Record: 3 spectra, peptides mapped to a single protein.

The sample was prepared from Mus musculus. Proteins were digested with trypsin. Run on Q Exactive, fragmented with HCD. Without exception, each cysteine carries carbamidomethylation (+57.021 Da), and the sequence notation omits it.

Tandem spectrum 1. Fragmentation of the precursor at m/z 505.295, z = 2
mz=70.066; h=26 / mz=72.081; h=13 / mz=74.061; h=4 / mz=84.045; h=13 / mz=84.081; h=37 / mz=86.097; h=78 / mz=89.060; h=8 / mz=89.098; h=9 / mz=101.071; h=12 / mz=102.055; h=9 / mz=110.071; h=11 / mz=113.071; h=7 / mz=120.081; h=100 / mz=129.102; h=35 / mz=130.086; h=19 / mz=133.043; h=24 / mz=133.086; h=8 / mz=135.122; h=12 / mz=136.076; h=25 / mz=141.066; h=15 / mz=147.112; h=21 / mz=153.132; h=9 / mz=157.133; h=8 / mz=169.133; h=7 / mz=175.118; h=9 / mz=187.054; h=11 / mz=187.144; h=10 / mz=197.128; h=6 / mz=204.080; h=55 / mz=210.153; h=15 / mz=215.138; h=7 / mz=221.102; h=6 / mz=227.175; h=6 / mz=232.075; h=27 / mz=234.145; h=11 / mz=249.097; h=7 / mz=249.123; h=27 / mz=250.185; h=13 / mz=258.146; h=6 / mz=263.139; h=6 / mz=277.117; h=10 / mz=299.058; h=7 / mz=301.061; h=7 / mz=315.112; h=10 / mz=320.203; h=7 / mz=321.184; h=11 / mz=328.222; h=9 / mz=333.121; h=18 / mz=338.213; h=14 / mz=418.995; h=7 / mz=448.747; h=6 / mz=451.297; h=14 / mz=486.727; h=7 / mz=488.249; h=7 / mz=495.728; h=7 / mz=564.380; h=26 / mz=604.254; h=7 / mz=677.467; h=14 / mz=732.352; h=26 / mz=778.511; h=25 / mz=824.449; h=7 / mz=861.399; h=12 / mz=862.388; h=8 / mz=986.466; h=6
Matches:
* CATILLQGK(+6)	0.99
Assigned peaks:
| m/z | ion |
|---|---|
| 153.132 | y1 |
| 210.153 | y2 |
| 338.213 | y3 |
| 451.297 | y4 |
| 564.380 | y5 |
| 677.467 | y6 |
| 778.511 | y7 |
| 232.075 | b2 |
| 333.121 | b3 |
| 135.122 | y1-H2O |
| 320.203 | y3-H2O |
| 321.184 | y3-NH3 |
| 315.112 | b3-H2O |
| 133.043 | a1 |
| 204.080 | a2 |
| 328.222 | int(TIL) |
| 74.061 | imm T |
| 84.045 | imm Q-NH3 |
| 86.097 | imm L/I |
| 101.071 | imm Q |

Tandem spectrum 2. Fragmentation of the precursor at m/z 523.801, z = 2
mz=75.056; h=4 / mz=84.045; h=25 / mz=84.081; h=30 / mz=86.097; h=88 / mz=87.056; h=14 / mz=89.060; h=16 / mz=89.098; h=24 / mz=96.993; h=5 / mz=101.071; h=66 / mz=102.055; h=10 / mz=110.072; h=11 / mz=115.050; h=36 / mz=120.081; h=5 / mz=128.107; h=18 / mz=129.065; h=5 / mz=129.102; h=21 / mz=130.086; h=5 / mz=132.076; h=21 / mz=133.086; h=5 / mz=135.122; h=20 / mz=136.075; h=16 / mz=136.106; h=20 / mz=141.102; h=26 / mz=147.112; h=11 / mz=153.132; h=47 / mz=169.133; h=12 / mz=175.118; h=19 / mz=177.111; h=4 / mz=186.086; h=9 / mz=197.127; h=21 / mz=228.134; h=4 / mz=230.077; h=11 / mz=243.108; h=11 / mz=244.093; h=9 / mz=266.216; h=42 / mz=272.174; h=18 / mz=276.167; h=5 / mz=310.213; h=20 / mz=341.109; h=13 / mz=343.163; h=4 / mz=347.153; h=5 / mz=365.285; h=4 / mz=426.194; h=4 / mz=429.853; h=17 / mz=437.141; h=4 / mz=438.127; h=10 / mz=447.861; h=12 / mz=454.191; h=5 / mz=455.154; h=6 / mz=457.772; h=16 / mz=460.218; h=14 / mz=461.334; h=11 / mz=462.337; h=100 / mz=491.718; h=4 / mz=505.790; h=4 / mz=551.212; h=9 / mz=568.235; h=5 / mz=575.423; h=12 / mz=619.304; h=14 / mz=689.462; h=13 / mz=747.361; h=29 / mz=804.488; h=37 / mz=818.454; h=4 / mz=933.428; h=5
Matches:
* GGQDNIPVLK(+6)	0.99
Assigned peaks:
| m/z | ion |
|---|---|
| 153.132 | y1 |
| 266.216 | y2 |
| 365.285 | y3 |
| 462.337 | y4 |
| 575.423 | y5 |
| 689.462 | y6 |
| 804.488 | y7 |
| 115.050 | b2 |
| 243.108 | b3 |
| 135.122 | y1-H2O |
| 136.106 | y1-NH3 |
| 457.772 | y8-H2O++ |
| 341.109 | b4-NH3 |
| 455.154 | b5-NH3 |
| 568.235 | b6-NH3 |
| 87.056 | a2 |
| 169.133 | int(PV-CO) |
| 186.086 | int(GQ) |
| 197.127 | int(PV) |
| 228.134 | int(NI) |
| 230.077 | int(DN) |
| 244.093 | int(QD) |
| 310.213 | int(IPV) |
| 343.163 | int(DNI) |
| 84.045 | imm Q-NH3 |
| 86.097 | imm L/I |
| 101.071 | imm Q |

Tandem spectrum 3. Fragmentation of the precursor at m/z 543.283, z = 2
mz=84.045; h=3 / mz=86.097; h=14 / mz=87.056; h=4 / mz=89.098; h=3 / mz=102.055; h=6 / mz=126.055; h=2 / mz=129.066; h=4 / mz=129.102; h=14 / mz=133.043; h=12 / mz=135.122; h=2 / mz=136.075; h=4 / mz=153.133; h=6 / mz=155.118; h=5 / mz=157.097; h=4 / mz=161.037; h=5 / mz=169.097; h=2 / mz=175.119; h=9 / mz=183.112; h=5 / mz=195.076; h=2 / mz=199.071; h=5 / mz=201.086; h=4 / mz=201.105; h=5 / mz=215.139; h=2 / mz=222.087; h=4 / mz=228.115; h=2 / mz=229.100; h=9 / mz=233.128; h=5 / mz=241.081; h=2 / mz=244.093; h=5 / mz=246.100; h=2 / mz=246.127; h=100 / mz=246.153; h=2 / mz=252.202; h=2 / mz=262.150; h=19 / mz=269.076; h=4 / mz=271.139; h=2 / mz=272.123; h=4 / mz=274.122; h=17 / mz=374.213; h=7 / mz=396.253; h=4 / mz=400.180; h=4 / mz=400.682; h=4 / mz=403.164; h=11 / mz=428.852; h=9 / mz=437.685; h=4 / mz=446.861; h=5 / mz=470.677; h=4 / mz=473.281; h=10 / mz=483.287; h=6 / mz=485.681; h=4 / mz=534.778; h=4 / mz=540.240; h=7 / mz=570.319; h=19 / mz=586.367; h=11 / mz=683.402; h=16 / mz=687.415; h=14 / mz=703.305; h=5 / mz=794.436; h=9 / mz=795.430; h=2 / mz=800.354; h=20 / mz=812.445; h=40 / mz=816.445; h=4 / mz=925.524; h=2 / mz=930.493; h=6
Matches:
* CIELSSGSVK(+6)	0.99
Assigned peaks:
| m/z | ion |
|---|---|
| 153.133 | y1 |
| 252.202 | y2 |
| 396.253 | y4 |
| 483.287 | y5 |
| 570.319 | y6 |
| 683.402 | y7 |
| 812.445 | y8 |
| 925.524 | y9 |
| 274.122 | b2 |
| 403.164 | b3 |
| 135.122 | y1-H2O |
| 794.436 | y8-H2O |
| 133.043 | a1 |
| 246.127 | a2 |
| 84.045 | imm E-H2O |
| 86.097 | imm L/I |
| 102.055 | imm E |

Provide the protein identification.
Sodium/potassium-transporting ATPase subunit alpha-3 (Atp1a3, Q6PIC6).

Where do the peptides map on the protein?
GGQDNIPVLK (425-434), CIELSSGSVK (449-458), CATILLQGK (508-516).

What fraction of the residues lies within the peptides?
The peptides include 29 of the 1013 residues of the protein (3%).